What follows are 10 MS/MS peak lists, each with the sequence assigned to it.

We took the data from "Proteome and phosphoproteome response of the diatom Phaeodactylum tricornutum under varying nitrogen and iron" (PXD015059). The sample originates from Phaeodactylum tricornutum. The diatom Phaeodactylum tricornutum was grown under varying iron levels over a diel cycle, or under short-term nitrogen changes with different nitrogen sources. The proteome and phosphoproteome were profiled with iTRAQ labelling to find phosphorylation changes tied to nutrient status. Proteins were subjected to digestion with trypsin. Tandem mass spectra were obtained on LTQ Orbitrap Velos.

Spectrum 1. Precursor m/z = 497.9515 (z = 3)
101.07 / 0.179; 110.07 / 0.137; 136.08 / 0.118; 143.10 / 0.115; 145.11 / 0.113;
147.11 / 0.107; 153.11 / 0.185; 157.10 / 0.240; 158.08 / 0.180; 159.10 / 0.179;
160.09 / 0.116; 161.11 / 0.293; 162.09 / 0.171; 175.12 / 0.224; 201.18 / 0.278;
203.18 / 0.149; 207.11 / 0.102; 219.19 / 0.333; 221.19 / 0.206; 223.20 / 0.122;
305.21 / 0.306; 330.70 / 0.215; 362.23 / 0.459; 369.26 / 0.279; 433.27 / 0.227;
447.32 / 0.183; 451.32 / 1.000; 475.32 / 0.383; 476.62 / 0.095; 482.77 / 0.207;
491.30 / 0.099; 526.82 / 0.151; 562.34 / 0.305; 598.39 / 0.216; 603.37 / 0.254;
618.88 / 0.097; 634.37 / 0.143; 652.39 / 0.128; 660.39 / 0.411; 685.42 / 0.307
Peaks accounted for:
y1: 451.32
y2: 598.39
y3: 685.42
b1: 362.23
b2: 475.32
b3: 603.37
b4: 660.39
a2: 447.32
precursor-CH4SO+++: 476.62
imm(Q): 101.07
whole tag: 305.21
Candidate: (itraq8)-GLQGM(ox)SFK(itraq8)
Match probability: 99%
Taxon: Phaeodactylum tricornutum
Measured neutral mass: 1490.833 Da

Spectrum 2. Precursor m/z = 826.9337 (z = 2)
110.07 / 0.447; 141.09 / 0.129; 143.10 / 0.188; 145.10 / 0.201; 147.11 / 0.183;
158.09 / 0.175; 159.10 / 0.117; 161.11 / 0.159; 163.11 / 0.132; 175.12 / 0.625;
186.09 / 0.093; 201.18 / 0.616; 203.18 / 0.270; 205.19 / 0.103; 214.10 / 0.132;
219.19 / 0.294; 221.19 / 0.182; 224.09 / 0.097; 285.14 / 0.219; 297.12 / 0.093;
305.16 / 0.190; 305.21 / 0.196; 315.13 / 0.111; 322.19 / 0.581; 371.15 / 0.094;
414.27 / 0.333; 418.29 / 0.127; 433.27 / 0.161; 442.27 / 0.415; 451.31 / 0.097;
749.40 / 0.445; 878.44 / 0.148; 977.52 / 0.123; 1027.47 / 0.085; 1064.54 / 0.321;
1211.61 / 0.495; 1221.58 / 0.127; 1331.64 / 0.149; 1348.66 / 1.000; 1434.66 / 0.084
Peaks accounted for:
y1: 175.12
y2: 322.19
y6: 749.40
y7: 878.44
y9: 1064.54
y10: 1211.61
b1: 442.27
y1-NH3: 158.09
y2-NH3: 305.16
a1: 414.27
internal-GQ: 186.09
internal-EGQ-H2O: 297.12
internal-EGQ: 315.13
imm(H): 110.07
Candidate: (itraq8)-HFSVEGQLEFR
Match probability: 99%
Taxon: Phaeodactylum tricornutum
Measured neutral mass: 1651.853 Da

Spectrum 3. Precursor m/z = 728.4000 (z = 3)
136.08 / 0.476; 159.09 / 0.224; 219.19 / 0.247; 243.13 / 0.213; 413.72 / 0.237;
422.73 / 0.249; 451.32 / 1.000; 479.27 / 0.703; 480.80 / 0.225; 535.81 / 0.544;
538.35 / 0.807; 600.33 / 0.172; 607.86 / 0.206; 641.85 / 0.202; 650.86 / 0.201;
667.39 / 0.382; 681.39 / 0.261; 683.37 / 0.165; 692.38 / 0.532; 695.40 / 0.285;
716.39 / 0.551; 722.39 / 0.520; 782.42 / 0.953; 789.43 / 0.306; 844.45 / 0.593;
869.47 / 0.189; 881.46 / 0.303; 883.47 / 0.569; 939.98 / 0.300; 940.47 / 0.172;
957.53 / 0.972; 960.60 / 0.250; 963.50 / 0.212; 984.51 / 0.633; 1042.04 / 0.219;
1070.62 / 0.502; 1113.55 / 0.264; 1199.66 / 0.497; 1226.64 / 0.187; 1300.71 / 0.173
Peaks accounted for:
y1: 451.32
y2: 538.35
y3: 667.39
y4: 782.42
y5: 883.47
y6: 984.51
y7: 1113.55
y8: 1226.64
b3: 681.39
b4: 844.45
b5: 957.53
b6: 1070.62
b7: 1199.66
b8: 1300.71
precursor-H2O+++: 722.39
internal-LE: 243.13
imm(Y): 136.08
Candidate: (itraq8)-FQTYLLETTDESK(itraq8)
Match probability: 99%
Taxon: Phaeodactylum tricornutum
Measured neutral mass: 2182.178 Da

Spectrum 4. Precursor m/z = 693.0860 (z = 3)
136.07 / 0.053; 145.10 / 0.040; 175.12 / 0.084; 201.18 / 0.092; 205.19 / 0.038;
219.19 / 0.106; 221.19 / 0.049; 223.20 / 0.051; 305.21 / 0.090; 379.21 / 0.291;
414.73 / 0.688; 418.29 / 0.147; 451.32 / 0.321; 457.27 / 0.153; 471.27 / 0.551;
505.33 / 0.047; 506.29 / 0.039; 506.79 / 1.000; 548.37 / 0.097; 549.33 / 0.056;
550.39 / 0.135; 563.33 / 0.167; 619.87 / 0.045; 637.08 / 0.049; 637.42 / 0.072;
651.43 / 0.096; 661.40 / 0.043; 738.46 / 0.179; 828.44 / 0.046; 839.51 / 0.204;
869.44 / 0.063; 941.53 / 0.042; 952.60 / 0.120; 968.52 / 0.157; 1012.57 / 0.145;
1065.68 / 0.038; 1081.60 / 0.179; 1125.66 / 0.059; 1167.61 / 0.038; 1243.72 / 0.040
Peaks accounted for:
y1: 451.32
y2: 550.39
y3: 651.43
y4: 738.46
y5: 839.51
y6: 952.60
y7: 1065.68
b2: 505.33
b4++: 379.21
b5: 828.44
b5++: 414.73
b6: 941.53
b6++: 471.27
b7: 1012.57
b7++: 506.79
b8: 1125.66
b8++: 563.33
b9++: 619.87
whole tag: 305.21
Candidate: (itraq8)-SLHDALAILTSTVK(itraq8)
Match probability: 98%
Taxon: Phaeodactylum tricornutum
Measured neutral mass: 2076.236 Da

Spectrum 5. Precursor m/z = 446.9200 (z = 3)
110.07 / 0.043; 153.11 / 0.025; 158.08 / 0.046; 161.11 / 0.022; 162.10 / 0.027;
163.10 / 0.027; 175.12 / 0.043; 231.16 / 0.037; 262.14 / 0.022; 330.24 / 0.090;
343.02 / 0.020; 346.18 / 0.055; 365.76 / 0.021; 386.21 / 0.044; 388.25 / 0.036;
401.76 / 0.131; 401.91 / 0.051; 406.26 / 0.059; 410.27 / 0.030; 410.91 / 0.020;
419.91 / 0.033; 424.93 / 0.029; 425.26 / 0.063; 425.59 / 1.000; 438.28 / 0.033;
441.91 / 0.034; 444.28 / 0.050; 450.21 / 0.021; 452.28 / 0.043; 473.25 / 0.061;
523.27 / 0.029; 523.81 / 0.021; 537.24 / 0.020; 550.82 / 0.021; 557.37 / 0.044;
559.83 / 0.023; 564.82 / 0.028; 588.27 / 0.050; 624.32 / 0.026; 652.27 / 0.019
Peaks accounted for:
y1: 175.12
y4: 537.24
y5: 652.27
b1++: 231.16
b4++: 401.76
b5++: 452.28
y4-CH4SO: 473.25
y5-CH4SO: 588.27
b2-NH3: 557.37
precursor-CH4SO+++: 425.59
Candidate: (itraq8)-RLIDTM(ox)NR
Match probability: 90%
Taxon: Phaeodactylum tricornutum
Measured neutral mass: 1337.738 Da

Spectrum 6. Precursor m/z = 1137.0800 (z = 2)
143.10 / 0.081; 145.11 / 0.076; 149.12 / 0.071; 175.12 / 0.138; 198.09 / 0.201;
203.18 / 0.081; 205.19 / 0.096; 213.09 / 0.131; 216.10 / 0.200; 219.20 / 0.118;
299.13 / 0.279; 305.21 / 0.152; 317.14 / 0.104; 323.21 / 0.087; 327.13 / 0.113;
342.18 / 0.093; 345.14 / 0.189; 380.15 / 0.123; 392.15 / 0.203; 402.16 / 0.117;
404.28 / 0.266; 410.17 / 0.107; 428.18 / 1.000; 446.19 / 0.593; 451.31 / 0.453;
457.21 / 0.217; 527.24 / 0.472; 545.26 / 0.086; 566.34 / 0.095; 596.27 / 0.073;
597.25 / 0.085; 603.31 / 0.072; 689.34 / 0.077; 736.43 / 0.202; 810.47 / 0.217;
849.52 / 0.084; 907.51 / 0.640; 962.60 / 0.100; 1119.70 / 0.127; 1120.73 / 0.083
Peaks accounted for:
y1: 451.31
y2: 566.34
y4: 810.47
y5: 907.51
b3: 345.14
b4: 446.19
b5: 545.26
b2-H2O: 213.09
b3-H2O: 327.13
b4-H2O: 428.18
b5-H2O: 527.24
a3: 317.14
internal-TN-H2O: 198.09
internal-TN: 216.10
internal-PPF: 342.18
internal-PPFD: 457.21
Candidate: (ac)-STNTVSEITYDLPPFDK(itraq8)
Match probability: 90%
Taxon: Phaeodactylum tricornutum
Measured neutral mass: 2272.145 Da

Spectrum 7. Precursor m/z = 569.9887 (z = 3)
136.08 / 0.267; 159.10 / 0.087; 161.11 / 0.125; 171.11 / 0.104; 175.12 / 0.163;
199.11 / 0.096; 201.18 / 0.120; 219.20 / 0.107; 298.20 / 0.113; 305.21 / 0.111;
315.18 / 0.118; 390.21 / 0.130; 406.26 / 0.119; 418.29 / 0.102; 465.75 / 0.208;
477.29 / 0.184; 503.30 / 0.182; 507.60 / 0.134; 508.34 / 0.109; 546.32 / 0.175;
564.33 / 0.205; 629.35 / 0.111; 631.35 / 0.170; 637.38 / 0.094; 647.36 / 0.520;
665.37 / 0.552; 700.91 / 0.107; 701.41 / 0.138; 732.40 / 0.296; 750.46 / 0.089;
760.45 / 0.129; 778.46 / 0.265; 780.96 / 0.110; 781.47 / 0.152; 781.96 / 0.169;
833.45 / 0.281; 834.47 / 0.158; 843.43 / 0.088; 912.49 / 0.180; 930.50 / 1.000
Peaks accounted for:
y1: 175.12
y3: 390.21
y4: 503.30
y5: 631.35
y6: 732.40
y7: 833.45
y8: 930.50
y8++: 465.75
b1: 406.26
b2: 477.29
b3: 564.33
b4: 665.37
b5: 778.46
y8-H2O: 912.49
b3-H2O: 546.32
b4-H2O: 647.36
b5-H2O: 760.45
a4: 637.38
internal-PT-CO: 171.11
internal-PT: 199.11
Candidate: (itraq8)-TASTLPTTQITNR
Match probability: 99%
Taxon: Phaeodactylum tricornutum
Measured neutral mass: 1706.944 Da

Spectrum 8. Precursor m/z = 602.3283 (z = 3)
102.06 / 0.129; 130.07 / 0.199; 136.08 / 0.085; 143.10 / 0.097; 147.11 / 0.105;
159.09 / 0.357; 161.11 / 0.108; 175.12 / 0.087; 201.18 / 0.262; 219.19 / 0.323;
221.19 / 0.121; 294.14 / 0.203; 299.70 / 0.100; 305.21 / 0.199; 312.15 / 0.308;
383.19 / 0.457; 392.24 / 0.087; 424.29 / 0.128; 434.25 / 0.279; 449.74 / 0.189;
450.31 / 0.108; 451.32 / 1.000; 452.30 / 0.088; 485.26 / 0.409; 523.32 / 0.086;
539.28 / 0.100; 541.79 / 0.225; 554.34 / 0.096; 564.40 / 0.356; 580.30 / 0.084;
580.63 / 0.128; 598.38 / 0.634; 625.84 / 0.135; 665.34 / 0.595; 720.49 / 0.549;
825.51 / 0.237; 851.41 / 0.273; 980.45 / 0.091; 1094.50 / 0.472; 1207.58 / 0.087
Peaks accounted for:
y1: 451.32
y2: 598.38
y2++: 299.70
y5: 825.51
b1: 392.24
b4: 665.34
b5: 851.41
b6: 980.45
b8: 1094.50
b9: 1207.58
imm(E): 102.06
imm(W): 159.09
whole tag: 305.21
Candidate: (itraq8)-SGTDWEGGLFK(itraq8)
Match probability: 99%
Taxon: Phaeodactylum tricornutum
Measured neutral mass: 1803.963 Da

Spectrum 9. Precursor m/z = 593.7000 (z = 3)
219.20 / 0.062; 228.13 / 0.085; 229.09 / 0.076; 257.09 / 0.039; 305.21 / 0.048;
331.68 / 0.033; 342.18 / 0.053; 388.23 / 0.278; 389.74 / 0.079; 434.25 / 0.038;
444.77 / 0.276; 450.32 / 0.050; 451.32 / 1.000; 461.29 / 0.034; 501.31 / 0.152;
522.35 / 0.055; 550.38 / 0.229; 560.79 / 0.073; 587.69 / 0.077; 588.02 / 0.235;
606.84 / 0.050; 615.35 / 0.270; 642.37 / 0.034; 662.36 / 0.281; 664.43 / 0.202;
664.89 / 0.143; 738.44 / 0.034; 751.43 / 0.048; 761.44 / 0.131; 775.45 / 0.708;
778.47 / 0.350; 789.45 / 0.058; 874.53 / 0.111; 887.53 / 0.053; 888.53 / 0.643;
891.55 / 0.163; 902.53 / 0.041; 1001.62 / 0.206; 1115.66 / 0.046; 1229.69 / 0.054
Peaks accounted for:
y1: 451.32
y2: 550.38
y3: 664.43
y4: 778.47
y4++: 389.74
y5: 891.55
b1: 434.25
b3: 662.36
b4: 775.45
b5: 888.53
b6: 1001.62
b7: 1115.66
b8: 1229.69
y4-NH3: 761.44
y5-NH3: 874.53
precursor-H2O+++: 587.69
precursor-NH3+++: 588.02
internal-LN: 228.13
internal-NN: 229.09
internal-LNN: 342.18
Candidate: (itraq8)-EVELILNNVK(itraq8)
Match probability: 99%
Taxon: Phaeodactylum tricornutum
Measured neutral mass: 1778.078 Da

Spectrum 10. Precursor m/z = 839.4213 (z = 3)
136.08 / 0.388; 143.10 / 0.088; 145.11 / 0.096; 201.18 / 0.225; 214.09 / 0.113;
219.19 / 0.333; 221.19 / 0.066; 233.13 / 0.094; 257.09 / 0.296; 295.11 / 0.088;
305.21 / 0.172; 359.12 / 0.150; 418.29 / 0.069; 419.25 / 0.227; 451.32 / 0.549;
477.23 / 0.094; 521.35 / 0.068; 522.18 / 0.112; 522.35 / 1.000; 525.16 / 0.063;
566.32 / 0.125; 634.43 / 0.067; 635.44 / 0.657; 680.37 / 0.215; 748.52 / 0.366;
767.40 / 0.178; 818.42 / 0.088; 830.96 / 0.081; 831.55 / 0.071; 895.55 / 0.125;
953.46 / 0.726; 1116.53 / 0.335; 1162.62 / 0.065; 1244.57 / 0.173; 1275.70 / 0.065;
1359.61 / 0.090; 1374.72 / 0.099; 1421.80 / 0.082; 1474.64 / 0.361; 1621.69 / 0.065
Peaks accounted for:
y1: 451.32
y2: 522.35
y3: 635.44
y4: 748.52
y5: 895.55
b1: 419.25
b2: 566.32
b3: 680.37
b4: 767.40
b6: 953.46
b7: 1116.53
b8: 1244.57
b9: 1359.61
b10: 1474.64
b11: 1621.69
y5-CH4SO: 831.55
internal-FM(ox): 295.11
internal-QDD: 359.12
internal-DYQD: 522.18
internal-DDFM(ox): 525.16
imm(Y): 136.08
whole tag: 305.21
Candidate: (itraq8)-NFNSADYQDDFM(ox)LLAK(itraq8)
Match probability: 99%
Taxon: Phaeodactylum tricornutum
Measured neutral mass: 2515.242 Da